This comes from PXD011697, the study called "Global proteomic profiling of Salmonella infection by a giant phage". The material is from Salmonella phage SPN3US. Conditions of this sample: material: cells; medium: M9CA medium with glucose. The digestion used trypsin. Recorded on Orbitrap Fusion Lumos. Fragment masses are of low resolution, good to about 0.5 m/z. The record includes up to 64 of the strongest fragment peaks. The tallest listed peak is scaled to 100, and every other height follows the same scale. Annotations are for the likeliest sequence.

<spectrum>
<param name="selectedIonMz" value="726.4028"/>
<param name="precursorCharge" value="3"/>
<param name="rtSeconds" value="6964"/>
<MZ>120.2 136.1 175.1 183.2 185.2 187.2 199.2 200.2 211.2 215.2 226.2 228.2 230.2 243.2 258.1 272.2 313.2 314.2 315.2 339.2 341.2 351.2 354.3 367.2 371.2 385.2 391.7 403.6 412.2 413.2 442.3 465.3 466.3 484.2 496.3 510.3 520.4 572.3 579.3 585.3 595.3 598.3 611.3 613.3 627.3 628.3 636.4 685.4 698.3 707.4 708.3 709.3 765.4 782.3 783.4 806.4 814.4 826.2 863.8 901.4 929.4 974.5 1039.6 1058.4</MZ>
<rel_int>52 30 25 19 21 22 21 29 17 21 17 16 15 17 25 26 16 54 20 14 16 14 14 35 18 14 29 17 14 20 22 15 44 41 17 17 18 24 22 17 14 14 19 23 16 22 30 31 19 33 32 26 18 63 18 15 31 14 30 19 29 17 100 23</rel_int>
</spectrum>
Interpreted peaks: y1 = 175.1, y2 = 272.2, y3 = 371.2, y4 = 442.3, y6 = 685.4, y7 = 782.3, y7^2 = 391.7, y8 = 929.4, y8^2 = 465.3, y9 = 1058.4, b3 = 367.2, b4 = 466.3, b6 = 636.4, b7 = 707.4, b8 = 806.4, b13^2 = 698.3, y7-NH3 = 765.4, a2 = 211.2, a3 = 339.2, b5 or y10^2 = 579.3, imm F = 120.2, y7 isotope = 783.4
Likeliest peptide: (+26.02)-IVQVIGAVVDVEFPQDAVPR - fairly confident, 85%
Monoisotopic mass: 2176.1892 Da; Intensity explained: 38%; Bond coverage: 13 of 19; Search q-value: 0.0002; Residues the ladder does not order: I1-Q3, I5-G6, V9-V11, Q15-D16